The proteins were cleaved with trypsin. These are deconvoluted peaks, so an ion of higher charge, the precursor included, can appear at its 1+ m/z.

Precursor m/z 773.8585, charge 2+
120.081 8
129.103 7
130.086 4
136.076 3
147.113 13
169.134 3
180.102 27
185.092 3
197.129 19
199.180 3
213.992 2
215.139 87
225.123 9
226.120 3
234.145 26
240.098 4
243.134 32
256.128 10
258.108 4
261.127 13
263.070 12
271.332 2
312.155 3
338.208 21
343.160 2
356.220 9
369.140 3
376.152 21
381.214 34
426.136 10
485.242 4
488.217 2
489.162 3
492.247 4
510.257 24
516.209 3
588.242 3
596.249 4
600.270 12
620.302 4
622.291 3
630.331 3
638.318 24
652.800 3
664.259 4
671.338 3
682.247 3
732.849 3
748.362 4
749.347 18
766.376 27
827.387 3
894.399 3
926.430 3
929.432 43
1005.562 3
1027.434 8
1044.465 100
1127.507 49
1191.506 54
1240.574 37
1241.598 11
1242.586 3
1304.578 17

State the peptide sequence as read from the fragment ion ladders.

Precursor m/z 773.8585 at 2+ works out to 1545.702 Da neutral mass.

Reading the y ions from the C-terminus, with water plus a proton (19.018) as the start:
y1 147.113: +128.095 = K
y2 234.145: +87.032 = S
y3 381.214: +147.069 = F
y4 510.257: +129.043 = E
y5 638.318: +128.061 = Q
y6 766.376: +128.058 = Q
y7 929.432: +163.056 = Y
y8 1044.465: +115.033 = D
y9 1191.506: +147.041 = M(+15.99)
y10 1304.578: +113.072 = L/I
From the last y ion up to MH+: 242.13 = possibly E + L/I, or K + N

b series, read from the N-terminus, beginning at a proton (1.007):
b2 243.134: +242.127 = possibly E + L/I, or K + N
b3 356.220: +113.086 = L/I

Combined: [gap 242.127]LM(ox)DYQQEFSK. These steps give only the mass of each gap. Leu and Ile weigh the same, so both are written L.

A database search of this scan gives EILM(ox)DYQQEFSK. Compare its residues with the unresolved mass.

Gap 242.127 -> EI (242.127)
The peptide's calculated mass is 1545.702 Da.

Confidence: 0.99
Assigned peaks: 1044.465 = y8, 215.139 = a2, 1191.506 = y9, 1127.507 = y9-CH4SO, 929.432 = y7, 381.214 = y3, 243.134 = b2, 766.376 = y6, 234.145 = y2, 510.257 = y4, 638.318 = y5, 376.152 = internal LM(ox)D, 338.208 = b3-H2O, 749.347 = y6-NH3, 1304.578 = y10, 261.127 = internal LM(ox), 147.113 = y1, 600.270 = b5-H2O, 263.070 = internal M(ox)D, 426.136 = internal M(ox)DY, 356.220 = b3, 225.123 = b2-H2O, 1027.434 = y8-NH3, 120.081 = imm F, 129.103 = y1-H2O, 492.247 = y4-H2O, 748.362 = y6-H2O, 240.098 = internal QE-H2O, 596.249 = y9++, 130.086 = y1-NH3, 258.108 = internal QE, 485.242 = b4-H2O, 620.302 = y5-H2O, 136.076 = imm Y, 652.800 = y10++